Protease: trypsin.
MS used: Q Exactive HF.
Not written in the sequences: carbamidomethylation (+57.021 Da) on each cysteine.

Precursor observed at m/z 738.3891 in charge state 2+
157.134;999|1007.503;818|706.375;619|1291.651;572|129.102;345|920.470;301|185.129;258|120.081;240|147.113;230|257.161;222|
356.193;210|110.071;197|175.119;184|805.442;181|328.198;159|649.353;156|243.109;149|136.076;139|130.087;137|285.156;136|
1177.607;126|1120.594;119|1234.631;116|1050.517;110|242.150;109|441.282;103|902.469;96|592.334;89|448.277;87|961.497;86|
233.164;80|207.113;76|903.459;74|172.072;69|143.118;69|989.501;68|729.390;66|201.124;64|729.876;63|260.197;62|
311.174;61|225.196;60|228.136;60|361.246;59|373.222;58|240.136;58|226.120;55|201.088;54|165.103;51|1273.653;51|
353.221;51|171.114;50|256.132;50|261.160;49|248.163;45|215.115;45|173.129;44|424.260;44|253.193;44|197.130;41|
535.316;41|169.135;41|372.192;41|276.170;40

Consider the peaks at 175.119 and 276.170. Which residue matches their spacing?
Measured gap 101.051 versus residue mass 101.048: a match to threonine (T).

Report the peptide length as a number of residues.
It has 13 residues.

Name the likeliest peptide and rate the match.
* NGIALRHPEDPTR: 98%

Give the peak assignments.
* 1007.503 = y8
* 257.161 = a3
* 356.193 = b4
* 110.071 = immonium H
* 175.119 = y1
* 328.198 = a4
* 285.156 = b3
* 1120.594 = y9
* 242.150 = internal-GIA
* 172.072 = b2
* 989.501 = y8-H2O
* 729.390 = prec-H2O++
* 729.876 = prec-NH3++
* 373.222 = y3
* 276.170 = y2